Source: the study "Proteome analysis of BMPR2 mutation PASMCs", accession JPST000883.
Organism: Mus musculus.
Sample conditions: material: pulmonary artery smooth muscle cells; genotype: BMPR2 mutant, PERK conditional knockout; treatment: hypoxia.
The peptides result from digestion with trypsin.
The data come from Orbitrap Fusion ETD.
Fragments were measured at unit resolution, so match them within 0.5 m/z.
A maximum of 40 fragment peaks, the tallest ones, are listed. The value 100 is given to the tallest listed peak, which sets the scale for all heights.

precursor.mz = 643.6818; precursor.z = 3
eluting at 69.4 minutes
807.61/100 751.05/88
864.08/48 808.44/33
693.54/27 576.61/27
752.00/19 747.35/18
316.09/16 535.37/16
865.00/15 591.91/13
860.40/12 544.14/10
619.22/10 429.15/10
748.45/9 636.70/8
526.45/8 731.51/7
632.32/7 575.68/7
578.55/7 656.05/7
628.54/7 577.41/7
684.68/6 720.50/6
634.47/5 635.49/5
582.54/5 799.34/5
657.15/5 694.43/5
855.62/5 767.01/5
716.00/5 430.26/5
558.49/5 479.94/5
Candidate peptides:
  SDILDLRQQLQEITEK | 99%
Formula: C82H141N23O30
Calculated monoisotopic mass: 1928.0215 Da
Matched intensity: 69%
Backbone bonds with an ion: 9 of 15
Protein's organism: Mus musculus
Precursor neutral mass: 1928.024 Da
Residues whose order the peaks leave open: S1-D2, R7-Q9, I13-K16
Ion assignments: 619.22 [y5] | 747.35 [y6] | 860.40 [y7] | 636.70 [y10^2+] | 693.54 [y11^2+] | 751.05 [y12^2+] | 807.61 [y13^2+] | 864.08 [y14^2+] | 576.61 [y14^3+] | 316.09 [b3] | 429.15 [b4] | 544.14 [b5] | 535.37 [b9^2+] | 591.91 [b10^2+] | 720.50 [b12^2+] | 748.45 [y6 M+1]